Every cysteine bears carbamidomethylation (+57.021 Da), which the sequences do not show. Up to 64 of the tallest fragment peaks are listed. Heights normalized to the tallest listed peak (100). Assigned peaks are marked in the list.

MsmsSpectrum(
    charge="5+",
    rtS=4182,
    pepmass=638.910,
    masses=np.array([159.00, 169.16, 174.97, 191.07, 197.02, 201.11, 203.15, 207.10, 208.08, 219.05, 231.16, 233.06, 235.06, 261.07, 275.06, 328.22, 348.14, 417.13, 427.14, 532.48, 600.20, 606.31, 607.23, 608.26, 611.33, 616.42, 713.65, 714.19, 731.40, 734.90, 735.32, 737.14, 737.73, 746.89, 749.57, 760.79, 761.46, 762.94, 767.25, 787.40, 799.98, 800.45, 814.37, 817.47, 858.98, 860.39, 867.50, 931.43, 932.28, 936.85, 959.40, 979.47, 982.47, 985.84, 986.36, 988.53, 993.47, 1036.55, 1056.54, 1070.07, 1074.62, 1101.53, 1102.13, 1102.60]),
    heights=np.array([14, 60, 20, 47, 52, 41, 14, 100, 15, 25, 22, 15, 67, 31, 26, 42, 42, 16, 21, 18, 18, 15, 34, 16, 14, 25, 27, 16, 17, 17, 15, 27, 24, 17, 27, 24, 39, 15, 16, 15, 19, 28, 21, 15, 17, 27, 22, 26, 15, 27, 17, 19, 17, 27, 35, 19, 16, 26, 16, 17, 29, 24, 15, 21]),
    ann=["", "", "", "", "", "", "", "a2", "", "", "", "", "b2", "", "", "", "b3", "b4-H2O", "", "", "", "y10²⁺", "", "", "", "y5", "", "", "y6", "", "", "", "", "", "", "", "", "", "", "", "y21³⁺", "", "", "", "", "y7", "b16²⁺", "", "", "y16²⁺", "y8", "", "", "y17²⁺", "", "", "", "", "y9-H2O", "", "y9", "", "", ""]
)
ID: SFISMEVPVMVVNGKDDMHDVEDELAKR, almost certain, 99%
Formula: C136H220N36O46S3
Calculated mass: 3189.5145 Da
Matched intensity: 29%
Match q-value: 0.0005
From protein: Gamma-adducin (ADD3, Q9UEY8)
Protein's organism: Homo sapiens
Observed mass: 3189.514 Da
Residues the ladder does not order: S1-F2, S4-V7, P8-V11, N13-D16, D17-M18, E24-R28

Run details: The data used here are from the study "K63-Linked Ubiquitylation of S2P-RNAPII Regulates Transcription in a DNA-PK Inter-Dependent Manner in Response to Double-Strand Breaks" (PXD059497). The specimen is from Homo sapiens. Recorded for this sample: strain: U2OS; material: cell lysate immunoprecipitate; treatment: neocarzinostatin; time: 30 min; antibody: S2P-RNAPII; extract: immunoprecipitation, on-bead digestion. The digesting enzyme was trypsin. Instrument = Orbitrap Fusion Lumos; fragmentation = HCD. MS2 resolution: low (0.5 m/z tolerance).